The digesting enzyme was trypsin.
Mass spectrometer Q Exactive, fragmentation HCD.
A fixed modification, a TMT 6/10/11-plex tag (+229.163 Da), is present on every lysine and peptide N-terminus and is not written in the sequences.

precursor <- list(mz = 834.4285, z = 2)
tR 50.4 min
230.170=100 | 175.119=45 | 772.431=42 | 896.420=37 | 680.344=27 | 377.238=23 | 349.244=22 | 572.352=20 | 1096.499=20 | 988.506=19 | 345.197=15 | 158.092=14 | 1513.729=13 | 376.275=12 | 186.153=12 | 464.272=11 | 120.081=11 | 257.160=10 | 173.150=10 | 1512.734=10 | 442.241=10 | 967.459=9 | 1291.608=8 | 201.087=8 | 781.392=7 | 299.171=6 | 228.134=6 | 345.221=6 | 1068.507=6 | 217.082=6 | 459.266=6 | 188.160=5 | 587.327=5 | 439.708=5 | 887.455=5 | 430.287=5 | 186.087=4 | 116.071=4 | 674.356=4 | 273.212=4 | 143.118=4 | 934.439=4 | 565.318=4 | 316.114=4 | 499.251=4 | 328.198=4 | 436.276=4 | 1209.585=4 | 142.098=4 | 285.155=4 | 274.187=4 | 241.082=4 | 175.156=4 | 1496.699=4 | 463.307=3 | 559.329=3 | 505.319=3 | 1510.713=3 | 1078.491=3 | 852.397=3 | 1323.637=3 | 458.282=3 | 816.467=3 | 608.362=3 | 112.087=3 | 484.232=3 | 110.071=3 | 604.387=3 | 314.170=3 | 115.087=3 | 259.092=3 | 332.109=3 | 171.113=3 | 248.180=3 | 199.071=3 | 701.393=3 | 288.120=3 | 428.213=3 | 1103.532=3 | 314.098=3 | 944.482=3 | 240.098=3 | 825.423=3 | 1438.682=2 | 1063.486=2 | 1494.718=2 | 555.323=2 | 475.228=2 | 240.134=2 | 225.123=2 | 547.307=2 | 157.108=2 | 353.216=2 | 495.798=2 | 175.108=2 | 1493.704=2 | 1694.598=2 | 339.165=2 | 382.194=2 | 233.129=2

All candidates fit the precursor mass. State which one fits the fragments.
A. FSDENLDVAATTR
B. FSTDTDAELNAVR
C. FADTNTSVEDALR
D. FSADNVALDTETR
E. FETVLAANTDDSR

Option: B; peptide: FSTDTDAELNAVR. Matches among the b and y ions: 5 for A, 21 for B, 4 for C, 5 for D and 4 for E.

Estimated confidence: near certain
Ions assigned:
cleaved tag 230.170
y1 175.119
y7 772.431
b6 896.420
b4 680.344
b1 377.238
a1 349.244
y5 572.352
b8 1096.499
y9 988.506
y1-17 158.092
b2 464.272
imm. F 120.081
y2-17 257.160
y4-17 442.241
b7 967.459
y12 1291.608
internal AE 201.087
b5 781.392
internal LNA 299.171
internal LN 228.134
y3 345.221
a8 1068.507
internal TD 217.082
y4 459.266
y8 887.455
internal NA 186.087
internal AV-28 143.118
b3 565.318
internal DAE 316.114
y3-17 328.198
a2 436.276
b9 1209.585
internal NAV 285.155
y2 274.187
b8-18 1078.491
b10 1323.637
imm. R-17 112.087
internal AEL 314.170
internal DTD 332.109
internal AV 171.113
internal TD-18 199.071
y6 701.393
internal TDA 288.120
internal AELN 428.213
y10 1103.532
internal DTD-18 314.098
precursor-18^2+ 825.423
y5-17 555.323
b3-18 547.307
y1-18 157.108